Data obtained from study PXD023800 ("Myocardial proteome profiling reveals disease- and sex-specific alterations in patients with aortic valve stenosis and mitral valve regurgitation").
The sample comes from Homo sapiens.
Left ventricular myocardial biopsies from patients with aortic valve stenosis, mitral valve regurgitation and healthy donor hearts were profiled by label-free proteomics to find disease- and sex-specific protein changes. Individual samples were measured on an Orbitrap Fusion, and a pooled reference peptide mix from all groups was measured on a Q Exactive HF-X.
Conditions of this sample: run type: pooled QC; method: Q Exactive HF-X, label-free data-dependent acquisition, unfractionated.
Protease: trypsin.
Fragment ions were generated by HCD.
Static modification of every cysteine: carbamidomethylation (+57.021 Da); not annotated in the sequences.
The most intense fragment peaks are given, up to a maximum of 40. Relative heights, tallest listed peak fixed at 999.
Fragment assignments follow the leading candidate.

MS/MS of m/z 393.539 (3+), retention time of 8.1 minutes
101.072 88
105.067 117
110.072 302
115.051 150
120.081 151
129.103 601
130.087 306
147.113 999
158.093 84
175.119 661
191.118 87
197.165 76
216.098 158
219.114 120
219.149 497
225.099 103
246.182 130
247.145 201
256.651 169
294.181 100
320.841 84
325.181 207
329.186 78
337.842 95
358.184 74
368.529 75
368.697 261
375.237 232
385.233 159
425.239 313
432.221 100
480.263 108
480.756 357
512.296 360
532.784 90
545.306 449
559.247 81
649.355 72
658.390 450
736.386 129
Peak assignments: y1 (175.119), y3 (375.237), y4 (512.296), y4++ (256.651), y5 (649.355), y5++ (325.181), y6 (736.386), y6++ (368.697), y7++ (425.239), y9++ (532.784), b2 (115.051), y1-NH3 (158.093), y8-H2O++ (480.263), y8-NH3++ (480.756), imm Q (101.072), imm H (110.072)
Shortlist: {"GGSQLSHHSLR": "99%"}
PTMs: none
Formula: C48H79N19O16
Intensity explained: 40%
Backbone bonds with an ion: 7 of 10